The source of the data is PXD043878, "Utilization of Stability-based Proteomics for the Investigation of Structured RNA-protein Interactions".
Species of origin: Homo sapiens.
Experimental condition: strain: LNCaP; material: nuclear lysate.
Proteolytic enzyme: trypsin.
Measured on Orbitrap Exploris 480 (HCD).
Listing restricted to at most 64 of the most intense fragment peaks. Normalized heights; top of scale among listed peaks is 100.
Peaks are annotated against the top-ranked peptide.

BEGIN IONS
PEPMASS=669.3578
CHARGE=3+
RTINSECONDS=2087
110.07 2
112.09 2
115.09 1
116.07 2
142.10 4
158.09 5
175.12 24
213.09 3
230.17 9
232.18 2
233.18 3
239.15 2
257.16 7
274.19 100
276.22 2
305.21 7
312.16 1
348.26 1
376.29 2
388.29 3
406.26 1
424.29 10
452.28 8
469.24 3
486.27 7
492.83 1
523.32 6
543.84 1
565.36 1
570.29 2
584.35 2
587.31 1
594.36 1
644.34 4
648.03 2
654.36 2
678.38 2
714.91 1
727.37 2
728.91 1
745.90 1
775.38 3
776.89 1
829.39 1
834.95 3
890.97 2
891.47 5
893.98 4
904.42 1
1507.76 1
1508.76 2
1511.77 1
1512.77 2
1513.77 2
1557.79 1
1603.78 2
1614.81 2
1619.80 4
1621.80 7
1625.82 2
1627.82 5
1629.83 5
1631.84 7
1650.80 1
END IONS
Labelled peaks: 274.19 y2; 175.12 y1; 424.29 a1; 452.28 b1; 486.27 y4; 257.16 y2-NH3; 305.21 intact tag; 523.32 b2; 158.09 y1-NH3; 644.34 y6; 469.24 y4-NH3; 213.09 internal PD; 775.38 y7; 648.03 p-CH4SO+++; 570.29 y5-NH3; 112.09 R-NH3 immonium; 312.16 internal PDV; 904.42 y8; 587.31 y5
Hits:
- (+304.21)-FAM(+15.99)K(+304.21)EMGTPDVR (55%)
- (+304.21)-FAMK(+304.21)EM(+15.99)GTPDVR (40%)
Positional isomers that this scan does not fully resolve.